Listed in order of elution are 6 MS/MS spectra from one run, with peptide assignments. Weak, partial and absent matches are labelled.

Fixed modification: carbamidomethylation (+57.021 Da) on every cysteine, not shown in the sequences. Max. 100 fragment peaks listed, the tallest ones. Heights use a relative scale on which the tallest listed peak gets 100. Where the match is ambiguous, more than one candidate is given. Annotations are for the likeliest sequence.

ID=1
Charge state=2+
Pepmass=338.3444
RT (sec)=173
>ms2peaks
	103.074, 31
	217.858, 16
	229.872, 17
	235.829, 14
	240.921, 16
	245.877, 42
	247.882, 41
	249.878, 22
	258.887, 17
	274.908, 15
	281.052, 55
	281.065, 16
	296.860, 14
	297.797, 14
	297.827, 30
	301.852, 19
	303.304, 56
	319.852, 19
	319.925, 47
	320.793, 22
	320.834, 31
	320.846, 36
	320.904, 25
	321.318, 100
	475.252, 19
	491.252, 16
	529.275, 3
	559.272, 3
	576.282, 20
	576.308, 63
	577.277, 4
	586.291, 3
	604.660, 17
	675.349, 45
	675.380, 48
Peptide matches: no confident match

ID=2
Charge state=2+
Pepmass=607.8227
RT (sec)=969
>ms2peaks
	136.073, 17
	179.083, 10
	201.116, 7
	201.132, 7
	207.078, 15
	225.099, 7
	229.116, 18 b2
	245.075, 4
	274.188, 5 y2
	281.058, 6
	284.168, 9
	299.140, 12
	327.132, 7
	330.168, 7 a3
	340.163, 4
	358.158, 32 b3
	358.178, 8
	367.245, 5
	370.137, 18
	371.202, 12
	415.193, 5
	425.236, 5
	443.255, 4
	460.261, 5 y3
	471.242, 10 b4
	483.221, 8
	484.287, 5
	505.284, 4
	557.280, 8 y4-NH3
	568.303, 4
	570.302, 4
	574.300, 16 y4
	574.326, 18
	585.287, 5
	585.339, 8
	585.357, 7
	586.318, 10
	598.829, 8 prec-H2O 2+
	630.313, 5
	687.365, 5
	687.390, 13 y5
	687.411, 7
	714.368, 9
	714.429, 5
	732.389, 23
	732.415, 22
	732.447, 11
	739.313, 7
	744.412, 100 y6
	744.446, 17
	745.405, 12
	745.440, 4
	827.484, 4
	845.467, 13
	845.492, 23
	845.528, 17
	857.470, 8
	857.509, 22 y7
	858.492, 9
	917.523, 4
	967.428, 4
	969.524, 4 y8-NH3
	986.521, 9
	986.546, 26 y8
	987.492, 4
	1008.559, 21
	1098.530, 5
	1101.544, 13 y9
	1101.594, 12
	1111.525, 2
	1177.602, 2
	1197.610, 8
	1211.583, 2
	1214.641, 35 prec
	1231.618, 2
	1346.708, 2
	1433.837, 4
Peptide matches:
#1 LDELGLNWVR, highly likely, 90%

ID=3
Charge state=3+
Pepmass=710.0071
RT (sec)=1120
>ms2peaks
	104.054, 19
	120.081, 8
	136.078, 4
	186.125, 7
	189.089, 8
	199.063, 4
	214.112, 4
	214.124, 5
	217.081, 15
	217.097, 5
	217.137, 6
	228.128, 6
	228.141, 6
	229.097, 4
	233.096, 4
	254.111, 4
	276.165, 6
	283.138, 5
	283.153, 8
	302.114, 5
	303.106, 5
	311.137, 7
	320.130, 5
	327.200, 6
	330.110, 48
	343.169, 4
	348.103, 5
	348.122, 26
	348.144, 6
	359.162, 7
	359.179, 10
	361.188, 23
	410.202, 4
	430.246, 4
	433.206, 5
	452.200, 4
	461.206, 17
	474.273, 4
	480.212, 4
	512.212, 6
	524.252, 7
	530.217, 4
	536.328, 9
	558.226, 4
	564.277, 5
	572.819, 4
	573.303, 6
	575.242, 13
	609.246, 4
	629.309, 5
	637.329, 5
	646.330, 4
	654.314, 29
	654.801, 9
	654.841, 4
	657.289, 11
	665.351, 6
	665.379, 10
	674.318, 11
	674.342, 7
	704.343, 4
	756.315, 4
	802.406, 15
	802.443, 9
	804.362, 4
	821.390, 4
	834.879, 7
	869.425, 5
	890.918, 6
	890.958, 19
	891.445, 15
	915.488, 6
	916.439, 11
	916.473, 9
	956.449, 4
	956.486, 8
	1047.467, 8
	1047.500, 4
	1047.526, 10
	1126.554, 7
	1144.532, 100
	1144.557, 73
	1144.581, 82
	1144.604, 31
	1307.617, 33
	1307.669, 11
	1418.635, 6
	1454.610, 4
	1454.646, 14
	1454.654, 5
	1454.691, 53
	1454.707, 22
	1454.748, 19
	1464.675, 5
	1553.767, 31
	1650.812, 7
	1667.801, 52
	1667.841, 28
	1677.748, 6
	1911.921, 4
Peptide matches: not identified

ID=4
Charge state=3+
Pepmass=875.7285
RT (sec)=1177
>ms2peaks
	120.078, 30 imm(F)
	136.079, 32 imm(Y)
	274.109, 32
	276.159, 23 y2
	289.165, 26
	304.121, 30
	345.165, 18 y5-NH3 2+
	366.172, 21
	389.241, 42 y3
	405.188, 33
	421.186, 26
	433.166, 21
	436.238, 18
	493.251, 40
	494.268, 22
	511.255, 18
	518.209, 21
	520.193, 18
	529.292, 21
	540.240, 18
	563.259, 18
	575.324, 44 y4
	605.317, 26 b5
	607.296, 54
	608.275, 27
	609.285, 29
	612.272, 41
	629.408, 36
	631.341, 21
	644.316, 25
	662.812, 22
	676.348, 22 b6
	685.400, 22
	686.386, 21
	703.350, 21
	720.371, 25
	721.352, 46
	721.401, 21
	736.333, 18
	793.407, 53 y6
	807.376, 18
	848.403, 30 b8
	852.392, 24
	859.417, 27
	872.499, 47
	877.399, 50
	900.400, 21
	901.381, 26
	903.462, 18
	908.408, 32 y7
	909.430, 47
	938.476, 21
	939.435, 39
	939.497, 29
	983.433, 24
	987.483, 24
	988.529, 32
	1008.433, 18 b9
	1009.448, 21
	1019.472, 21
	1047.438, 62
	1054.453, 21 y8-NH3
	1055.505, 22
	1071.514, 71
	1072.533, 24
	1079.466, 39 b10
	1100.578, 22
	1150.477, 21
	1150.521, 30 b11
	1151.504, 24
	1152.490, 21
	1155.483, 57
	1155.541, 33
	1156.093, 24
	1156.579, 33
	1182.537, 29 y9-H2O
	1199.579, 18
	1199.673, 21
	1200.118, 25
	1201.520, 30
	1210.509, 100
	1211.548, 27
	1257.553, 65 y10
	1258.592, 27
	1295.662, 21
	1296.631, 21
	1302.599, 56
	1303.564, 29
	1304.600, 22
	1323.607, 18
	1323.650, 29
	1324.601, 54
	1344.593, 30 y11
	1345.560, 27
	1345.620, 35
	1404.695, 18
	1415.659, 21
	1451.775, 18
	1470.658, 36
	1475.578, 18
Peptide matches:
#1 FALCLAGDCAAMSGEYDSMWLEK, highly likely, 90%

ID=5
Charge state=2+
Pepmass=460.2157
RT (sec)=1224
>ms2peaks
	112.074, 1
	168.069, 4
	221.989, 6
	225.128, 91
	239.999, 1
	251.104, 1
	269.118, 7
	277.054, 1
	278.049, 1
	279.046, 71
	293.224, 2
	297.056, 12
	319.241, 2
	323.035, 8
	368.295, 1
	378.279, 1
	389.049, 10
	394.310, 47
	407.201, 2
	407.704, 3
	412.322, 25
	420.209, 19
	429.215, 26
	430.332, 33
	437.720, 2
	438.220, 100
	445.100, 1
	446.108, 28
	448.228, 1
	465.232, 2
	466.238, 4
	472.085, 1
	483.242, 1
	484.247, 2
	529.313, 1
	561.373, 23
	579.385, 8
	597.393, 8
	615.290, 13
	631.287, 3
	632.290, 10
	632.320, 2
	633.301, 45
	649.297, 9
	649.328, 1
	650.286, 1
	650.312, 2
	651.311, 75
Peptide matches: not identified

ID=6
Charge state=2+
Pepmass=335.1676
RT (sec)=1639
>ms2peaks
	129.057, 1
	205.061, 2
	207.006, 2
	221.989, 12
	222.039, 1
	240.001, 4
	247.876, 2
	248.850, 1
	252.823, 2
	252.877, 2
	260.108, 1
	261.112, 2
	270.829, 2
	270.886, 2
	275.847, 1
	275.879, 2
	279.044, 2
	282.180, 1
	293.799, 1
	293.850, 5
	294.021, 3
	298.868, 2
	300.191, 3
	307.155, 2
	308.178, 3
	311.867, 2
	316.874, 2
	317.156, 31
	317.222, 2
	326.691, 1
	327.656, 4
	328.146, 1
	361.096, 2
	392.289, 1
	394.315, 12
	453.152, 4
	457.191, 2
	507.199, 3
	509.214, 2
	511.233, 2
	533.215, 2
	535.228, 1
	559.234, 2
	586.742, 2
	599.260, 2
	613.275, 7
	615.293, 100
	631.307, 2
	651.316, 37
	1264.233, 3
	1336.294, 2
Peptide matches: unassigned

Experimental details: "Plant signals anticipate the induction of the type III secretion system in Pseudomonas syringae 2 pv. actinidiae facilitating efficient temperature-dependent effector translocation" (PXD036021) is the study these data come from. Organism of origin: Pseudomonas syringae. Secretome of Pseudomonas syringae pv. actinidiae biovar 3 was compared after 24 h in hrp-inducing minimal medium with or without kiwifruit or tomato leaf extract. The study asks how plant signals and temperature affect type III secretion and protein secretion. Enzymatic digestion was performed using trypsin. Acquired on TripleTOF 5600.